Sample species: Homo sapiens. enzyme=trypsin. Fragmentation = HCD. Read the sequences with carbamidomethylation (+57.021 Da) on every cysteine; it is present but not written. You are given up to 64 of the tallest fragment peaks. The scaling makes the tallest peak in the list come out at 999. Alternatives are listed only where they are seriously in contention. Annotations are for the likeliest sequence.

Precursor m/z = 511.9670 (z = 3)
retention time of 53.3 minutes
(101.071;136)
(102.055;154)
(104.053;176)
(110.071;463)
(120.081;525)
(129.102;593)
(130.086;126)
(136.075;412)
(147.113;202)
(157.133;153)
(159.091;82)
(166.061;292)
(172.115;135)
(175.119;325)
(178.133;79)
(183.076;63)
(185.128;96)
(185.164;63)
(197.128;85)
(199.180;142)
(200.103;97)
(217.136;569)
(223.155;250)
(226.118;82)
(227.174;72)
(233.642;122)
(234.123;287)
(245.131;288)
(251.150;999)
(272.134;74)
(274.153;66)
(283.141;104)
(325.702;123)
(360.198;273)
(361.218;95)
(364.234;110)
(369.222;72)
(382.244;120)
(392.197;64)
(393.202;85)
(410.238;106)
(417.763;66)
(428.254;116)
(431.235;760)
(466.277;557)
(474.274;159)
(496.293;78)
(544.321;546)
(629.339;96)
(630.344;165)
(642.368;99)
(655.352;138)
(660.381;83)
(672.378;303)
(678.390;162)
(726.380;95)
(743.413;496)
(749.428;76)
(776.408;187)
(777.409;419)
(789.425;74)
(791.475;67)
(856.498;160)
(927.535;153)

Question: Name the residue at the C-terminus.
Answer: Arginine (R)

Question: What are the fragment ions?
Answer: y1 +R at 175.119, y3 +AN at 360.198, y4 +A at 431.235, y5 +L at 544.321, y6 +Q at 672.378, y7 +A at 743.413, y8 +I at 856.498, y9 +A at 927.535, y12^2 +LDK at 642.368, y13^3 +H at 474.274, b2 +LH at 251.150, b3 +L at 364.234, b6 +DKA at 678.390, b7 +I at 791.475, y2-NH3 at 272.134, y6-NH3 at 655.352, b6-H2O at 660.381, a2 at 223.155, int(AI-CO) at 157.133, int(AI) at 185.128, int(AQ) at 200.103, immonium Q at 101.071, immonium H at 110.071

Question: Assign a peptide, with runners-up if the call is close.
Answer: LHLDKAIAQLAANR
How sure: very strong
Other contenders: n/a
Likely interfering peptide: MIFYPPPR/2 at m/z 510.77, with b2 at 245.131, y3 at 369.222, b3 at 392.197, y4 at 466.277, y5 at 629.339, y6 at 776.408